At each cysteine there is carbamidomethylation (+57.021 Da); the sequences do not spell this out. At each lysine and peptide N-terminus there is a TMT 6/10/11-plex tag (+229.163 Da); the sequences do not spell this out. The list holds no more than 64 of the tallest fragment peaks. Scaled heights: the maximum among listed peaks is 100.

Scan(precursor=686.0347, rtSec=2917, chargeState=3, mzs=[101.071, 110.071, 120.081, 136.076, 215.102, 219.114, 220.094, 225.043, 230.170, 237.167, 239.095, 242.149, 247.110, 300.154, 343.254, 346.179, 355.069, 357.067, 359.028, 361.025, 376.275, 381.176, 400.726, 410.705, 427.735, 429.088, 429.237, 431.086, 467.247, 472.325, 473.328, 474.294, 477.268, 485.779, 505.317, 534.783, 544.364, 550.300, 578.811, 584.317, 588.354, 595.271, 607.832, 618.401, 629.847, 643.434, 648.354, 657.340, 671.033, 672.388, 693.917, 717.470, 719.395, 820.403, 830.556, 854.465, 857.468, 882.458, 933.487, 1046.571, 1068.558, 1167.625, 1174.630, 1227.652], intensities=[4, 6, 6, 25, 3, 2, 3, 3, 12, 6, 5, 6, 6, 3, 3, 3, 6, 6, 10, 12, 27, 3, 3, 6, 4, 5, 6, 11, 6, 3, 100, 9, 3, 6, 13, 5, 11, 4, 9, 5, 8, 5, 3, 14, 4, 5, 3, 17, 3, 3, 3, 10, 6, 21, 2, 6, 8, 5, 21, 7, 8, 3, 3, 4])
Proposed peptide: TGGPDYLIQYMDPK
Reliability: firm, 99%
PTMs: only the fixed ones
Formula: C88[13C]8H148N18[15N]2O27S
Cleavages seen: 9 of 13
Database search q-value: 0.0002
Protein match: L-glutamate gamma-semialdehyde dehydrogenase (pruA, A0A6P1ZER8)
Organism: Oceanidesulfovibrio marinus
Residues whose order the peaks leave open: T1-D5
Peak assignments:
376.28 → y1
473.33 → y2
237.17 → y2(2+)
588.35 → y3
719.40 → y4
882.46 → y5
657.34 → b5
820.40 → b6
933.49 → b7
1046.57 → b8
1174.63 → b9
242.15 → int(IQ)
101.07 → imm. Q
136.08 → imm. Y
230.17 → cleaved tag

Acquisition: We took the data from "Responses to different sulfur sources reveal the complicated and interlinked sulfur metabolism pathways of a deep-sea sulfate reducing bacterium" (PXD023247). Source organism: Oceanidesulfovibrio marinus. Sample details: run type: fraction series; strain: CS1; material: cells. Protein digestion was performed with trypsin. Spectra from Q Exactive Plus, fragmentation method HCD.